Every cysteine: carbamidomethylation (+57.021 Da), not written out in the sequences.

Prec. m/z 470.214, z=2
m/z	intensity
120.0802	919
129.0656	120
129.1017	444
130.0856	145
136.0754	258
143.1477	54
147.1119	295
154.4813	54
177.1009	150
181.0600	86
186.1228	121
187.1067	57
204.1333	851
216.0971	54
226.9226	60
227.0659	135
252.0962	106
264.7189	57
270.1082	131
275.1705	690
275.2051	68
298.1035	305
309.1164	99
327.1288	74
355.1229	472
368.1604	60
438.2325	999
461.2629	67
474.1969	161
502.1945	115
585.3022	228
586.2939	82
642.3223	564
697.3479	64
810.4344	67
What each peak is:
147.1119 → y1
204.1333 → y2
275.1705 → y3
438.2325 → y4
585.3022 → y5
642.3223 → y6
227.0659 → b2
298.1035 → b3
355.1229 → b4
502.1945 → b5
129.1017 → y1-H2O
130.0856 → y1-NH3
186.1228 → y2-H2O
187.1067 → y2-NH3
270.1082 → a3
327.1288 → a4
474.1969 → a5
129.0656 → internal AG
368.1604 → internal GFY
120.0802 → immonium F
136.0754 → immonium Y
Best match: (pyro)-EDAGFYAGK
Chance of being right: 75%
Other contenders: none close
Observed mass: 938.413 Da

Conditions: The sample derives from Caenorhabditis elegans. Digestion protease: trypsin. The spectra come from Orbitrap Exploris 480, and fragmentation was by HCD.